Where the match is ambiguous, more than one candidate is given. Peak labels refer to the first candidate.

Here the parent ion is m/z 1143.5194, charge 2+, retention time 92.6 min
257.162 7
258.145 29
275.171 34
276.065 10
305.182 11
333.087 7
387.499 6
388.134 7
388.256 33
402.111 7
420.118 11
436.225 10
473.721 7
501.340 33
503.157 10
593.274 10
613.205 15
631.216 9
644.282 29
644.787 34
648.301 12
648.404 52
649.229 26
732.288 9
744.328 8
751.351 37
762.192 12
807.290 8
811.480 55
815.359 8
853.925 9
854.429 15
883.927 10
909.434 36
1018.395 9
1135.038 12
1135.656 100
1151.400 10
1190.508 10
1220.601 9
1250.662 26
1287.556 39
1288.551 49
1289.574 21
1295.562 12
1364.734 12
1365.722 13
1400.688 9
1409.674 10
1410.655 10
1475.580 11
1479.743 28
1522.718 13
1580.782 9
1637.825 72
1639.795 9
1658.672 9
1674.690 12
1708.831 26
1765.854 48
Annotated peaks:
| m/z | ion |
|---|---|
| 275.171 | y2 |
| 388.256 | y3 |
| 501.340 | y4 |
| 648.404 | y5 |
| 811.480 | y6 |
| 1135.656 | y9 |
| 1250.662 | y10 |
| 1364.734 | y11 |
| 1479.743 | y12 |
| 1580.782 | y13 |
| 1637.825 | y14 |
| 1708.831 | y15 |
| 1765.854 | y16 |
| 276.065 | b2 |
| 333.087 | b3 |
| 420.118 | b4 |
| 649.229 | b7 |
| 807.290 | b9 |
| 1151.400 | b12 |
| 1475.580 | b15 |
| 257.162 | y2-H2O |
| 258.145 | y2-NH3 |
| 402.111 | b4-H2O |
| 503.157 | b5-H2O |
| 631.216 | b7-H2O |
Putative peptide: DC[Carbamidomethyl]GSTGAGTDNDPNIYFLIQK
Assignment confidence: almost certain
Calculated mass: 2285.0270 Da
Mass error: -1.2 ppm
Explained intensity: 56%
Backbone bonds with an ion: 16 of 20
Organism: Homo sapiens
Residues the ladder does not order: D1-C2, P13-I15, Q20-K21

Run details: The specimen is from Homo sapiens. Recorded for this sample: strain: U2OS; treatment: untreated; time: 0 h; extract: His10-SUMO-2 conjugate purification (denaturing). Proteins were proteolysed with trypsin. The fragments were produced by HCD.